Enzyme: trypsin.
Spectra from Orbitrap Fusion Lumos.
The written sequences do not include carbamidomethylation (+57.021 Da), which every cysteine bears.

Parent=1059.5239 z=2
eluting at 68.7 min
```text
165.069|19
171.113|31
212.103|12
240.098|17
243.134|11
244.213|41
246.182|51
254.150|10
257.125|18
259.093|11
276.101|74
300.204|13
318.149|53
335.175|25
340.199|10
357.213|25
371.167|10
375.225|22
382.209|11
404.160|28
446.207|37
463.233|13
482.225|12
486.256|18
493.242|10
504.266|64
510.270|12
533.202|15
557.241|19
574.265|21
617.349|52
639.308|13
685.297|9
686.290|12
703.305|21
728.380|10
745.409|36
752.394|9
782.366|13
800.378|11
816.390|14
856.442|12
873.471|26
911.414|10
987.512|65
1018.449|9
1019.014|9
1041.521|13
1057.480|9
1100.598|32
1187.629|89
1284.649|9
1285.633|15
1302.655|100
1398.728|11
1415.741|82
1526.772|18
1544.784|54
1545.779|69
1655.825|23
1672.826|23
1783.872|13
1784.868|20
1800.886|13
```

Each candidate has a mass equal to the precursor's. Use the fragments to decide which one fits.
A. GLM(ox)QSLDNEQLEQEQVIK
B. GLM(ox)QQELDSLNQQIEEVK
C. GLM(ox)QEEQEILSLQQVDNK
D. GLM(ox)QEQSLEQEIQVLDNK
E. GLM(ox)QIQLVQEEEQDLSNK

The answer is GLM(ox)QQELDSLNQQIEEVK, option B. Tally of matched b and y ions: 6 for A, 21 for B, 5 for C, 7 for D and 6 for E.

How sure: near certain
Labelled peaks:
m/z 246.182: y2
m/z 375.225: y3
m/z 504.266: y4
m/z 617.349: y5
m/z 745.409: y6
m/z 873.471: y7
m/z 987.512: y8
m/z 1100.598: y9
m/z 1187.629: y10
m/z 1302.655: y11
m/z 1415.741: y12
m/z 1544.784: y13
m/z 1672.826: y14
m/z 1800.886: y15
m/z 171.113: b2
m/z 318.149: b3
m/z 446.207: b4
m/z 574.265: b5
m/z 703.305: b6
m/z 816.390: b7
m/z 1018.449: b9
m/z 357.213: y3-H2O
m/z 486.256: y4-H2O
m/z 728.380: y6-NH3
m/z 856.442: y7-NH3
m/z 1284.649: y11-H2O
m/z 1285.633: y11-NH3
m/z 1526.772: y13-H2O
m/z 1655.825: y14-NH3
m/z 1783.872: y15-NH3
m/z 254.150: b3-CH4SO
m/z 382.209: b4-CH4SO
m/z 510.270: b5-CH4SO
m/z 557.241: b5-NH3
m/z 639.308: b6-CH4SO
m/z 685.297: b6-H2O
m/z 752.394: b7-CH4SO
m/z 243.134: int EL
m/z 257.125: int QQ
m/z 259.093: int EE
m/z 276.101: int M(ox)Q
m/z 371.167: int NQQ
m/z 404.160: int M(ox)QQ
m/z 533.202: int M(ox)QQE
m/z 1545.779: y13 13C
m/z 1784.868: y15-NH3 13C